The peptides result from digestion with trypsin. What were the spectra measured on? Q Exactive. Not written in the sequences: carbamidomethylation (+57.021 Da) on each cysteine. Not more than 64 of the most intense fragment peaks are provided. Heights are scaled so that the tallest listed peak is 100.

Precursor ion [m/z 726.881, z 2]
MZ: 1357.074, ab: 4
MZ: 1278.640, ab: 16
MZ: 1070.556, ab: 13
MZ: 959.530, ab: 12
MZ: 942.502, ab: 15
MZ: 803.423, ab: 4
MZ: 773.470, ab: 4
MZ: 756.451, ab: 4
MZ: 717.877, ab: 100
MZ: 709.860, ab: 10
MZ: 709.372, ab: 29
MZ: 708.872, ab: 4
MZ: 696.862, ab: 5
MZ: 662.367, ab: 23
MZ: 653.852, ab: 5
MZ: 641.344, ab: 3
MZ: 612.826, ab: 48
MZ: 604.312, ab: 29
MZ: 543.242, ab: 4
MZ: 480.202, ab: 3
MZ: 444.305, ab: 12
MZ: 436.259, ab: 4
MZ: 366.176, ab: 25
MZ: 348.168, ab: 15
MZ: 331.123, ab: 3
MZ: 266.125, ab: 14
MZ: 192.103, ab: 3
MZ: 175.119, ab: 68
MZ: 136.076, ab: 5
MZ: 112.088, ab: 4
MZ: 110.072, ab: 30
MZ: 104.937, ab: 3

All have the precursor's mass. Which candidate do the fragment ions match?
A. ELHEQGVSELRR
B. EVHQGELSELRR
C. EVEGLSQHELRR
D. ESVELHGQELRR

(B)

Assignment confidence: very strong, 99%
Fragment annotation:
| m/z | ion |
|---|---|
| 717.877 | prec-H2O++ |
| 175.119 | y1 |
| 612.826 | y10++ |
| 110.072 | imm. H |
| 604.312 | y10-NH3++ |
| 366.176 | b3 |
| 662.367 | y11++ |
| 1278.640 | b11 |
| 942.502 | y8-NH3 |
| 348.168 | b3-H2O |
| 266.125 | int HQ |
| 1070.556 | y9-NH3 |
| 444.305 | y3 |
| 959.530 | y8 |
| 653.852 | y11-NH3++ |
| 773.470 | y6 |
| 112.088 | imm. R-NH3 |
| 756.451 | y6-NH3 |